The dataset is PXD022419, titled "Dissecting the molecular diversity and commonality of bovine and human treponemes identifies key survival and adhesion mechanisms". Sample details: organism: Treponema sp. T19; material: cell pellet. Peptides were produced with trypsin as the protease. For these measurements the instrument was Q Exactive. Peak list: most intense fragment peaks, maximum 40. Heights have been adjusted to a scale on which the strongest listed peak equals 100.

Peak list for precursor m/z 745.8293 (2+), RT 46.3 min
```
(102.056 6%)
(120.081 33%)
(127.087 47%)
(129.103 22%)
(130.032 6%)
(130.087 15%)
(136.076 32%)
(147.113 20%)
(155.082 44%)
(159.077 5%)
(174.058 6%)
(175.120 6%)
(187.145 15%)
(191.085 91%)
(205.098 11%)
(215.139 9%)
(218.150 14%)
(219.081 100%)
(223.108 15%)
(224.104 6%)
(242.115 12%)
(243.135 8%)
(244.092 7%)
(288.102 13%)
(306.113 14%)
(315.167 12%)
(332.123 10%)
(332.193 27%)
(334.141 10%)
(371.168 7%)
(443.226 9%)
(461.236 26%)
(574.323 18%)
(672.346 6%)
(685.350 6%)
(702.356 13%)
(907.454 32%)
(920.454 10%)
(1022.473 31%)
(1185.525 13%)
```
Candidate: M[Oxidation]ASYDGFELENAK
Match probability: 99%
PTMs: oxidation on M1
Precursor error: +3.0 ppm
Share of listed intensity explained: 80%
Bonds covered: 9 of 12
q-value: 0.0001
From protein: Flagellar filament outer layer protein FlaA (HMPREF9195_00014, A0AA87NNU0)
Position in protein: 221-233
Neutral mass: 1489.644 Da
Interpreted peaks: 219.081 b2 | 191.085 a2 | 155.082 b2-64 | 120.081 imm(F) | 907.454 y8 | 136.076 imm(Y) | 1022.473 y9 | 332.193 y3 | 461.236 y4 | 129.103 y1-18 | 147.113 y1 | 574.323 y5 | 130.087 y1-17 | 218.150 y2 | 306.113 b3 | 288.102 b3-18 | 315.167 y3-17 | 242.115 b3-64 | 205.098 internal GF | 334.141 internal GFE | 215.139 internal EL-28 | 443.226 y4-18 | 243.135 internal EL | 244.092 internal EN | 685.350 y6-18 | 102.056 imm(E) | 159.077 internal AS